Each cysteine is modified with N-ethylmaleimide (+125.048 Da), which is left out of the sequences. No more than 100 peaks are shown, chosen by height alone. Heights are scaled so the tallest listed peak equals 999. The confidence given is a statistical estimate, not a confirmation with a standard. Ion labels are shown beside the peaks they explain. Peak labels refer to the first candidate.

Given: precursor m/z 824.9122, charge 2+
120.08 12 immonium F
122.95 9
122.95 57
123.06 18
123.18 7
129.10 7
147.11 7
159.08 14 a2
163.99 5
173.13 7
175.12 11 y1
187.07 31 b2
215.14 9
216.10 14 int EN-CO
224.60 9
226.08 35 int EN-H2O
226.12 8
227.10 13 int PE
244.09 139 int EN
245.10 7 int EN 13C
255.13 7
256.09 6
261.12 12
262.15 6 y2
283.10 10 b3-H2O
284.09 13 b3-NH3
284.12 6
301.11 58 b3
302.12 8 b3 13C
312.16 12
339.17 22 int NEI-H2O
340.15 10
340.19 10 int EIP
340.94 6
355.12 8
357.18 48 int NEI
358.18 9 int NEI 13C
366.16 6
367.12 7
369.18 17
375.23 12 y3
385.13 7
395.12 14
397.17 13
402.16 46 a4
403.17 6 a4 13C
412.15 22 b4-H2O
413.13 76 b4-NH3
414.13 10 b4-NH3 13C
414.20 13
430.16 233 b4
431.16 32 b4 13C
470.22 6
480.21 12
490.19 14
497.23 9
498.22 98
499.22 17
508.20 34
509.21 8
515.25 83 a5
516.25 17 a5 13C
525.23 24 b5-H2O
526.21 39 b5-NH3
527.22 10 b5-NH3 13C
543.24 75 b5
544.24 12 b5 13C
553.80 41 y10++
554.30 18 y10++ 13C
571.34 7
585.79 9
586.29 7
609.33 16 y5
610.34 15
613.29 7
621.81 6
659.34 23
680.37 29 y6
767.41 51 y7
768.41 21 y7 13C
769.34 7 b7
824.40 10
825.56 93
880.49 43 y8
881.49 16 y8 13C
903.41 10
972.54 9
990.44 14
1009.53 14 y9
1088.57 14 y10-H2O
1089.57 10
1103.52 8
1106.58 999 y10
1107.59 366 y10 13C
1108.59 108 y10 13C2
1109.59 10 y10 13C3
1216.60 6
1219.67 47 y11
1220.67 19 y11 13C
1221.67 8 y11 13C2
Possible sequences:
- GENEIPELSASFLSR	99%
Molecular formula: C71H113N19O26; Calculated mass: 1647.8104 Da; Intensity explained: 81%; Bonds covered: 12 of 14; Stretches of unproven order: G1-E2, S11-F12
Likely co-fragmented peptide: ATSAGATALNSAATALLSDEPGEATGK, 3+, precursor 825.74. Ions: y1 147.11, y7 659.34, y9 903.41, y10 990.44, y11 1103.52

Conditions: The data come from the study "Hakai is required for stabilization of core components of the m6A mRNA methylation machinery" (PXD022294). This one is from Drosophila melanogaster. Enzyme: trypsin. The peptide ions were fragmented by HCD; the mass spectrometer was Q Exactive Plus.